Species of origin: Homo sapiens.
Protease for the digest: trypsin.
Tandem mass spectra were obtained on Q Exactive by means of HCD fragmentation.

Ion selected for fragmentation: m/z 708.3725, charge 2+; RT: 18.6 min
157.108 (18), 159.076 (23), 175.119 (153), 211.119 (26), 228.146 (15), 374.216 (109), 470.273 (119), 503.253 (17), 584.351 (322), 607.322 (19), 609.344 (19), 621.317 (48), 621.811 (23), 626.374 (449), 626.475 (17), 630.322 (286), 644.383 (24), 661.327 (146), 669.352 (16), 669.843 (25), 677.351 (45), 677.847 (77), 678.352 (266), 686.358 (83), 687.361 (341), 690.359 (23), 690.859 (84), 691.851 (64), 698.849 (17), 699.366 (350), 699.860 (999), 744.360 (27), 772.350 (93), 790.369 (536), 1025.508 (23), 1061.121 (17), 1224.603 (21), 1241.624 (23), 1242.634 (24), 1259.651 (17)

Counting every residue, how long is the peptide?
Its length is 12 residues.

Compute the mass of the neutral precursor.
In daltons, 1414.730, from (m/z − 1.00728) × 2.

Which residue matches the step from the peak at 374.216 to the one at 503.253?
The residue mass of glutamate (E) is 129.043, which matches the gap of 129.037.

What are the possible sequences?
ARLERQ[Deamidated]GTEAQR
Probability: 99%

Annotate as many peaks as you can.
699.860 prec-NH3++
790.369 y7
626.374 b5
699.366 prec-H2O++
175.119 y1
661.327 y6
470.273 b4
374.216 y3
621.317 b11++
211.119 b2-NH3
1242.634 b11 M+1
159.076 int GT
1025.508 b9-NH3
1241.624 b11
1224.603 b11-NH3
609.344 b5-NH3
157.108 y1-H2O
503.253 y4
228.146 b2

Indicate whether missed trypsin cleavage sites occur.
After R2 and R5; 2 in total.

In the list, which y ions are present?
y1, y3, y4, y6 and y7.